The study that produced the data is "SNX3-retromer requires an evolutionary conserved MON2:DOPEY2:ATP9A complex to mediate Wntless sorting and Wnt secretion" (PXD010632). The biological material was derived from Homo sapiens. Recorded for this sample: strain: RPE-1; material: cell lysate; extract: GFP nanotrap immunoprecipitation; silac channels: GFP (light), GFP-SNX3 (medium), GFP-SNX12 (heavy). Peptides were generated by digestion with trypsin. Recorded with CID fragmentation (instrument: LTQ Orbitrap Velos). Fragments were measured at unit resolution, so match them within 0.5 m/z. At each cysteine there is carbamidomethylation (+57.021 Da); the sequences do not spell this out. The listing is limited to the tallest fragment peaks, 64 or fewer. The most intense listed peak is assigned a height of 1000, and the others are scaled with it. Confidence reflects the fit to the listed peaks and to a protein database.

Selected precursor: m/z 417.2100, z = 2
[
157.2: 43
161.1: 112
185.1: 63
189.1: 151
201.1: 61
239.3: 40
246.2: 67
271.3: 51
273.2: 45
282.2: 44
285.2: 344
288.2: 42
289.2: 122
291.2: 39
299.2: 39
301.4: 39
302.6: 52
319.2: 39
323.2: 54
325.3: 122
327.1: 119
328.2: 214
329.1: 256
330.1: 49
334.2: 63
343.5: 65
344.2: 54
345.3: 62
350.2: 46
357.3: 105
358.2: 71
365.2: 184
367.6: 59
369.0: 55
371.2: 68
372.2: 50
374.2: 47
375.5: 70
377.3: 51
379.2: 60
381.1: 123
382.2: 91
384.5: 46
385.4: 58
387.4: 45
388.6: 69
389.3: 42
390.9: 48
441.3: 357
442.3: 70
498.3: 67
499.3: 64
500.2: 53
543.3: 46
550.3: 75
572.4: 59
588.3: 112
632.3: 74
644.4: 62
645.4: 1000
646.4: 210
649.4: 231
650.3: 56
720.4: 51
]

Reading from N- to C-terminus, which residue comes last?
That is arginine (R).

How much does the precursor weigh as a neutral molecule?
The value is 832.405 Da, the product of (m/z − 1.00728) and 2.

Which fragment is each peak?
161.1 a2
189.1 b2
246.2 b3
328.2 y2
365.2 a4
441.3 y3
442.3 y3+i
588.3 y4
645.4 y5
646.4 y5+i

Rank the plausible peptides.
GMGFLM[Oxidation]R[Label:13C(6)]
Match confidence: confident, 99%